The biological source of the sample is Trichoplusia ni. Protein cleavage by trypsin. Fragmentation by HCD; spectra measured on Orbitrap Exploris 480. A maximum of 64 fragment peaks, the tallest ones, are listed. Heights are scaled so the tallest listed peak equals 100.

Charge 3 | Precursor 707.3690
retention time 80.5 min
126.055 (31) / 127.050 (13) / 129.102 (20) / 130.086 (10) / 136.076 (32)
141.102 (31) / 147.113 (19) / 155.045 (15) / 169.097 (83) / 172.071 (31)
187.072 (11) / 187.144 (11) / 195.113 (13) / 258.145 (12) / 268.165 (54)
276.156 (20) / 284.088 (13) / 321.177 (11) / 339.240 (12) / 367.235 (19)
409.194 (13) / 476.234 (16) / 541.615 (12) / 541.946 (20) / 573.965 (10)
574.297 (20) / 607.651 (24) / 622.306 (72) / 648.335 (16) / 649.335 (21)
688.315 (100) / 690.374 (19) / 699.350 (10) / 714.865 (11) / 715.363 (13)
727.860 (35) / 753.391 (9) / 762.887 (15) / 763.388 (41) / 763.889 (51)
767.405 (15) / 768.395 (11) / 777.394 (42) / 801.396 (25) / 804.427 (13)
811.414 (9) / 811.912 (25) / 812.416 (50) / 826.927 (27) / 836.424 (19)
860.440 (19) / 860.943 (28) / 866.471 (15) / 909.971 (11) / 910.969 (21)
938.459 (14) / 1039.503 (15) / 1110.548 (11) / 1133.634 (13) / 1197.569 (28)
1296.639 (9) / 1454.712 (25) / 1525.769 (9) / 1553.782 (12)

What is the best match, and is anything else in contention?
ADIPAVVGTVSATHIPDAEEK (0.99)

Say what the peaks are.
| m/z | ion |
|---|---|
| 147.113 | y1+ |
| 276.156 | y2+ |
| 476.234 | y4+ |
| 688.315 | y6+ |
| 801.396 | y7+ |
| 938.459 | y8+ |
| 1039.503 | y9+ |
| 1110.548 | y10+ |
| 1197.569 | y11+ |
| 1296.639 | y12+ |
| 699.350 | y13++ |
| 1454.712 | y14+ |
| 727.860 | y14++ |
| 1553.782 | y15+ |
| 777.394 | y15++ |
| 826.927 | y16++ |
| 910.969 | y18++ |
| 607.651 | y18+++ |
| 187.072 | b2+ |
| 129.102 | y1-H2O+ |
| 130.086 | y1-NH3+ |
| 258.145 | y2-H2O+ |
| 768.395 | y15-H2O++ |
| 268.165 | int. PAV |
| 367.235 | int. PAVV |